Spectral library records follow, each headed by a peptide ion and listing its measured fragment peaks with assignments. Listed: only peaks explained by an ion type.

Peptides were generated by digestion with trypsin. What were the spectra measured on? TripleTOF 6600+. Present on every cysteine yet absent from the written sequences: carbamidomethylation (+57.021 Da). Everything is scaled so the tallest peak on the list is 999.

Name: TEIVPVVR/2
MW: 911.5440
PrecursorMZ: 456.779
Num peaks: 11
175.120 38 y(1)
203.103 219 a(2)
231.096 616 b(2)
235.660 57 y(4)^2
342.206 29 internal-EIV
344.182 419 b(3)
443.252 95 b(4)
470.310 888 y(4)
569.372 403 y(5)
682.464 999 y(6)
811.506 29 y(7)
How sure: 99%